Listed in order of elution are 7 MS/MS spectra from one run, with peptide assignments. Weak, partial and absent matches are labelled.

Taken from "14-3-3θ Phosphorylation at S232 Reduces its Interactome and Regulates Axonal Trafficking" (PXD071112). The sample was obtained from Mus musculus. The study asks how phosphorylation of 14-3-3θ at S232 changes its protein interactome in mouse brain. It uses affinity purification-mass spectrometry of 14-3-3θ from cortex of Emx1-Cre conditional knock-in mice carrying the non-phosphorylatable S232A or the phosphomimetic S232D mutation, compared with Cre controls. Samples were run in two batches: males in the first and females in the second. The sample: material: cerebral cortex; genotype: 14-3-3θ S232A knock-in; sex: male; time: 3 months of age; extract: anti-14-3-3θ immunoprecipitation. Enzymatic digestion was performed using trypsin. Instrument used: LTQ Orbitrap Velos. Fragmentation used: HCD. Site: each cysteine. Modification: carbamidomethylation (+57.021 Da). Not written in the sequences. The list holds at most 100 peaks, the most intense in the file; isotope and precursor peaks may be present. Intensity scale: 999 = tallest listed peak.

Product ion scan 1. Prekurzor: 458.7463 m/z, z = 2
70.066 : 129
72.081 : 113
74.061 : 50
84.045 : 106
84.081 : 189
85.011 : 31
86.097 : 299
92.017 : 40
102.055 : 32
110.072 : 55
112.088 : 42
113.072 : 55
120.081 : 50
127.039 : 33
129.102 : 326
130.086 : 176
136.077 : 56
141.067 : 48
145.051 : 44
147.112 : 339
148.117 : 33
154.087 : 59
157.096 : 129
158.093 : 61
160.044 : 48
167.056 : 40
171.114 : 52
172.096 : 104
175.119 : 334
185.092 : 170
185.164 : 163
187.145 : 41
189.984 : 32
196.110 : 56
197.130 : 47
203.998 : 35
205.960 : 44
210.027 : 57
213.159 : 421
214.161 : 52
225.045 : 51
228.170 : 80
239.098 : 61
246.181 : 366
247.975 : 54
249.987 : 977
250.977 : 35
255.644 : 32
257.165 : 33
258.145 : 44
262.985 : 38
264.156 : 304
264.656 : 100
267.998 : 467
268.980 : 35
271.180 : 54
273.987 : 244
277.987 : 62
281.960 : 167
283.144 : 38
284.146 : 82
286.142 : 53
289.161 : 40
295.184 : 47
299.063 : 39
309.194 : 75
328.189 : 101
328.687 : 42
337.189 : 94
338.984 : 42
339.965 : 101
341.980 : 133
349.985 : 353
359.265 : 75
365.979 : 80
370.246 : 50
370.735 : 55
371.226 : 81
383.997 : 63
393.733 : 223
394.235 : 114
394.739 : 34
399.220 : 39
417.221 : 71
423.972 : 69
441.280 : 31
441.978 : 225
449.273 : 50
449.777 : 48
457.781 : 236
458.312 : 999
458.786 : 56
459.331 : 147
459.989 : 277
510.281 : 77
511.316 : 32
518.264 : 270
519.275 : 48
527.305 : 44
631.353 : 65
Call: (+26.02)-TGTLTQNR 65%
Ion assignments: 175.119 [y1], 289.161 [y2], 417.221 [y3], 518.264 [y4], 631.353 [y5], 185.092 [b2], 286.142 [b3], 399.220 [b4], 158.093 [y1-NH3], 157.096 [a2], 258.145 [a3], 371.226 [a4], 74.061 [Imm-T], 84.045 [Imm-Q-NH3], 86.097 [Imm-L/I], 112.088 [Imm-R-NH3]

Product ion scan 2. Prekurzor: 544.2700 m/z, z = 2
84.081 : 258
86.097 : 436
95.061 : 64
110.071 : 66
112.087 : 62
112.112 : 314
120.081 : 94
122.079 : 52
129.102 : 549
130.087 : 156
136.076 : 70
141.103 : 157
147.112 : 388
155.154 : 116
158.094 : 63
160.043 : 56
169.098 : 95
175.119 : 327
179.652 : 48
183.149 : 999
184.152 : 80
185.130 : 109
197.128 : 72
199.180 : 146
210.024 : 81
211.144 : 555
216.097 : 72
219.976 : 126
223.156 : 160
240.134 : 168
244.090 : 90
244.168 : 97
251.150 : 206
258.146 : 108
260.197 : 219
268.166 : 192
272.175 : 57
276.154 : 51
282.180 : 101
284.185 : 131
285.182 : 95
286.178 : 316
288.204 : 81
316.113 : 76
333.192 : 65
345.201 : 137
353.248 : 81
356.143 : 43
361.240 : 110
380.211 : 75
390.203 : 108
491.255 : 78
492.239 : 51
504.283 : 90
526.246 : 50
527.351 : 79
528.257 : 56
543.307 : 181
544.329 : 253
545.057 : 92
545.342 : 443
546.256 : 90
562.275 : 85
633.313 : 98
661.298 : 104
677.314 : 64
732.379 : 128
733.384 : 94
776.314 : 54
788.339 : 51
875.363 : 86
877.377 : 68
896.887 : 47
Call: (+26.02)-LAAEDATNEK 85%
Ion assignments: 147.112 [y1], 276.154 [y2], 390.203 [y3], 491.255 [y4], 562.275 [y5], 677.314 [y6], 877.377 [y8], 211.144 [b2], 282.180 [b3], 526.246 [b5], 129.102 [y1-H2O], 130.087 [y1-NH3], 258.146 [y2-H2O], 788.339 [y7-H2O], 112.112 [a1], 183.149 [a2], 316.113 [int. AED], 84.081 [Imm-K-NH3], 86.097 [Imm-L/I], 184.152 [a2 13C]

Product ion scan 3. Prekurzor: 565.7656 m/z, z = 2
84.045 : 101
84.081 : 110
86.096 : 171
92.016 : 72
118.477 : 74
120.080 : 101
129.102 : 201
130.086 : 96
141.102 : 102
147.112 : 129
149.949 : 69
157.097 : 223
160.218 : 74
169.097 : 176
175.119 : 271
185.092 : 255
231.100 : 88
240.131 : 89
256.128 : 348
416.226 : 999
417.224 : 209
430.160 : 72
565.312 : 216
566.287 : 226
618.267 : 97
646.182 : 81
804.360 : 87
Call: SPAAWSDPGSR 99%
Ion assignments: 175.119 [y1], 416.226 [y4], 804.360 [y7], 185.092 [b2], 256.128 [b3], 157.097 [a2], 141.102 [int. PA-CO], 169.097 [int. PA]

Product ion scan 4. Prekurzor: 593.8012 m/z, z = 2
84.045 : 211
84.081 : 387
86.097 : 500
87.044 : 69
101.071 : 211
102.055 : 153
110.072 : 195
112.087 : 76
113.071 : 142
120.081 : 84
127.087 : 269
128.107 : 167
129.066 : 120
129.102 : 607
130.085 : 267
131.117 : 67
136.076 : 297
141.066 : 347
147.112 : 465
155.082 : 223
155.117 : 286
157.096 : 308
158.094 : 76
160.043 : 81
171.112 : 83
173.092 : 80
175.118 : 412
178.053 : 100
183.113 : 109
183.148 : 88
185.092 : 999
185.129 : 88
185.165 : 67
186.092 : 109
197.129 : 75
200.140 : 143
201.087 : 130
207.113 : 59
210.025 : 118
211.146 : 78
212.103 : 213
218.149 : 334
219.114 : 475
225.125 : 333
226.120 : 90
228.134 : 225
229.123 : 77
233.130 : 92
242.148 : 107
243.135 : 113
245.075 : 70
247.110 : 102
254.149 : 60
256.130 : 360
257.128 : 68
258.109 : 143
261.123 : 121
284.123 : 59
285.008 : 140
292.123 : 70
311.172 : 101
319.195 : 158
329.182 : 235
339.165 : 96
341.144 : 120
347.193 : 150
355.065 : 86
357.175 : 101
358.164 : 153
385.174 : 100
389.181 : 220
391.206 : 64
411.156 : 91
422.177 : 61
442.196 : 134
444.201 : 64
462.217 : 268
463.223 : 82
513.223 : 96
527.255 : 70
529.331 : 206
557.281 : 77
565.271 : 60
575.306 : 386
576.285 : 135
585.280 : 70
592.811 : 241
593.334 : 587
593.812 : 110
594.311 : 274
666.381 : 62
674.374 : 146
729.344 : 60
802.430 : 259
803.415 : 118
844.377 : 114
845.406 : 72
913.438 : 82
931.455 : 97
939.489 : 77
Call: (+26.02)-TGAEGAVLDEAK 90%
Ion assignments: 147.112 [y1], 218.149 [y2], 347.193 [y3], 462.217 [y4], 575.306 [y5], 674.374 [y6], 802.430 [y8], 931.455 [y9], 185.092 [b2], 256.130 [b3], 385.174 [b4], 442.196 [b5], 513.223 [b6], 129.102 [y1-H2O], 130.085 [y1-NH3], 200.140 [y2-H2O], 329.182 [y3-H2O], 444.201 [y4-H2O], 157.096 [a2], 228.134 [a3], 357.175 [a4], 585.280 [precursor-NH3++], 258.109 [int. GAE], 84.045 [Imm-E-H2O], 84.081 [Imm-K-NH3], 86.097 [Imm-L/I], 102.055 [Imm-E], 463.223 [y4 13C]

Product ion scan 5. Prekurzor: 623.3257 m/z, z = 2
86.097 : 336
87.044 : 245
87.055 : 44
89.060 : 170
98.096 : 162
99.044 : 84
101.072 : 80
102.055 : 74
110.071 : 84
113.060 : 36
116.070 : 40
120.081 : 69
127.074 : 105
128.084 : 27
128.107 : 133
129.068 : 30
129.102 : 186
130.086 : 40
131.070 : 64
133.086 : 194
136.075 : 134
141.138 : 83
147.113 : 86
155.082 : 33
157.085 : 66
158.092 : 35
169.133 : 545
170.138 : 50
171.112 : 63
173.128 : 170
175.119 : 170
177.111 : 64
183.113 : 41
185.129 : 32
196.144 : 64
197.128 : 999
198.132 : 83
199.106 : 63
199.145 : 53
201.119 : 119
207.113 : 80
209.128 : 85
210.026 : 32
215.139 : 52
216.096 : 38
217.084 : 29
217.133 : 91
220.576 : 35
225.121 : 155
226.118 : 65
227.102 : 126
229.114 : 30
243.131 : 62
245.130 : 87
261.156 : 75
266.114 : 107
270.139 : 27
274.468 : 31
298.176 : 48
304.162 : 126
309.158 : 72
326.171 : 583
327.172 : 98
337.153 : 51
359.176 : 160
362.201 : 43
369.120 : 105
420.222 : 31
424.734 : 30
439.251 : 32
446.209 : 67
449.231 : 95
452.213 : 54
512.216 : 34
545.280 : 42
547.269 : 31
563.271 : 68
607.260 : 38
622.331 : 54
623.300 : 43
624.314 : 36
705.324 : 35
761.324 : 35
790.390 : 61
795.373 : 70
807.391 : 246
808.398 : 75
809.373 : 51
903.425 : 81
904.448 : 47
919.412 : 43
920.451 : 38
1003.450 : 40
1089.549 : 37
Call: (+26.02)-VAEIPFNSTNK 85%
Ion assignments: 147.113 [y1], 261.156 [y2], 362.201 [y3], 449.231 [y4], 563.271 [y5], 807.391 [y7], 197.128 [b2], 326.171 [b3], 439.251 [b4], 129.102 [y1-H2O], 130.086 [y1-NH3], 98.096 [a1], 169.133 [a2], 298.176 [a3], 86.097 [Imm-L/I], 87.055 [Imm-N], 102.055 [Imm-E], 120.081 [Imm-F], 170.138 [a2 13C], 198.132 [b2 13C], 327.172 [b3 13C], 808.398 [y7 13C]

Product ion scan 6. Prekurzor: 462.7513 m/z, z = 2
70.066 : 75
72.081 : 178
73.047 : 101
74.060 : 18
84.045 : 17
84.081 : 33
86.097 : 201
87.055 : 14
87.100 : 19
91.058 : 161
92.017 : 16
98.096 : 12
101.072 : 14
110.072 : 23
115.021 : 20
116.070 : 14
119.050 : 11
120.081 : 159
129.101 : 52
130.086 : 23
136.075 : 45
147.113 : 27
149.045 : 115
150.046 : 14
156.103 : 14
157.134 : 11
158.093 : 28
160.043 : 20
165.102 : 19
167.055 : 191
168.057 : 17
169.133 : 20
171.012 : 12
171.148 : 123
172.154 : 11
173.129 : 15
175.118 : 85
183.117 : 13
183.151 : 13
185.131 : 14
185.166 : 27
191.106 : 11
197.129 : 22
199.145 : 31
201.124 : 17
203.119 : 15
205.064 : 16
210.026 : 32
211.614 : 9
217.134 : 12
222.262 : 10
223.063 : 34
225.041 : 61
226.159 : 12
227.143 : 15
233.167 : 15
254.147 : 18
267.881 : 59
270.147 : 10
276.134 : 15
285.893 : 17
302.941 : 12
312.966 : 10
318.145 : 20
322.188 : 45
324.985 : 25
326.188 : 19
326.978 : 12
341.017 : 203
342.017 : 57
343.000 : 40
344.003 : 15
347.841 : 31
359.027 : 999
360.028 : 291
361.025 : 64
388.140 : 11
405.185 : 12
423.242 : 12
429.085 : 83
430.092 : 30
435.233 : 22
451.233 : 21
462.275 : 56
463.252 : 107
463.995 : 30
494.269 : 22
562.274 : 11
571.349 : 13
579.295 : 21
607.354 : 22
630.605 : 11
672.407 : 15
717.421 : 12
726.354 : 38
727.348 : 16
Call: M(+15.99)GIIATFR 75%; VVFQEFR 10%
Ion assignments, taking the likeliest candidate: 175.118 [y1], 322.188 [y2], 423.242 [y3], 494.269 [y4], 607.354 [y5], 205.064 [b2], 318.145 [b3], 158.093 [y1-NH3], 254.147 [b3-CH4SO], 74.060 [Imm-T], 86.097 [Imm-L/I], 120.081 [Imm-F], 87.100 [Imm-L/I 13C]

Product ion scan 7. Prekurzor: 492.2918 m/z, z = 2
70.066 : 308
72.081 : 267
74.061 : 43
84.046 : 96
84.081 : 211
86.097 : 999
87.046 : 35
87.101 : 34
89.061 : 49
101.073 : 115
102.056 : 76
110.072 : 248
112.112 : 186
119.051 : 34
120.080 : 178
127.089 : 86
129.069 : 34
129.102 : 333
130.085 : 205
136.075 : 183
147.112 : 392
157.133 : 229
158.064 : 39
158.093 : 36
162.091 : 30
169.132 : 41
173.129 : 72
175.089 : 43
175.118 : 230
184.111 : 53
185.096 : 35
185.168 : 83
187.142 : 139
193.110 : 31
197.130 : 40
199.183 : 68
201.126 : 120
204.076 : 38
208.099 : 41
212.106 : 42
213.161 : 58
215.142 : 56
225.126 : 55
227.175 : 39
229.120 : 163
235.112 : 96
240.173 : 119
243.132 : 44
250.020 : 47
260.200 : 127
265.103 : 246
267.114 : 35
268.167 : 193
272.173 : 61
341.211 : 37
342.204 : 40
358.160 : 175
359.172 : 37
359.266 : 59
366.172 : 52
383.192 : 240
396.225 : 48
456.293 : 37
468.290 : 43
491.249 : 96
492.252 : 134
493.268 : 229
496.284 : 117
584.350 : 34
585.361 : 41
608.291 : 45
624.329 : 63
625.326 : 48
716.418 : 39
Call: (+26.02)-IQDIEVLK 90%
Ion assignments: 147.112 [y1], 260.200 [y2], 359.266 [y3], 716.418 [y6], 268.167 [b2], 383.192 [b3], 496.284 [b4], 129.102 [y1-H2O], 130.085 [y1-NH3], 366.172 [b3-NH3], 608.291 [b5-NH3], 112.112 [a1], 240.173 [a2], 342.204 [int. IEV], 358.160 [int. DIE], 72.081 [Imm-V], 84.046 [Imm-E-H2O], 84.081 [Imm-K-NH3], 86.097 [Imm-L/I], 101.073 [Imm-Q], 102.056 [Imm-E], 87.101 [Imm-L/I 13C]